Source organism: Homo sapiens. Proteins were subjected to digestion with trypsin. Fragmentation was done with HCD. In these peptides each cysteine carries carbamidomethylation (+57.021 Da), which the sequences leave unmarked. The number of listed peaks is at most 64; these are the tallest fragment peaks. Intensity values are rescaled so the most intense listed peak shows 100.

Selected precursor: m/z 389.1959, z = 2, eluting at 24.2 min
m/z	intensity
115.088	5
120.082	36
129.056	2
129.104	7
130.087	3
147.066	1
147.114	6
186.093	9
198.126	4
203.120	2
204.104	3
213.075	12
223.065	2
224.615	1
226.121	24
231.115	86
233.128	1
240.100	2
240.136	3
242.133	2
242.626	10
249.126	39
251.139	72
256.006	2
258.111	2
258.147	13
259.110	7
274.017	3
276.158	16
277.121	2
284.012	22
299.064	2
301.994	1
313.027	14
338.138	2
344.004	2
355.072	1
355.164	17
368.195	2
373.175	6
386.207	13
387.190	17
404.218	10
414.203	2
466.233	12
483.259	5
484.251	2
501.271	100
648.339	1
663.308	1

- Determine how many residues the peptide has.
  It contains 6 residues.

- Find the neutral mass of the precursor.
  The value is 776.377 Da, the product of (m/z − 1.00728) and 2.

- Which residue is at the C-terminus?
  Lysine, K.

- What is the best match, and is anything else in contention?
  1) EFPQEK (99%)

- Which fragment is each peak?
  y1+	147.114
y2+	276.158
y3+	404.218
y4+	501.271
y4++	251.139
y5+	648.339
b2+	277.121
y1-H2O+	129.104
y1-NH3+	130.087
y2-H2O+	258.147
y3-H2O+	386.207
y3-NH3+	387.190
y4-H2O+	483.259
y4-H2O++	242.133
y4-NH3++	242.626
b2-H2O+	259.110
a2+	249.126
PQ-CO internal	198.126
PQ internal	226.121
QE-H2O internal	240.100
QE internal	258.111
PQE internal	355.164
imm(F)	120.082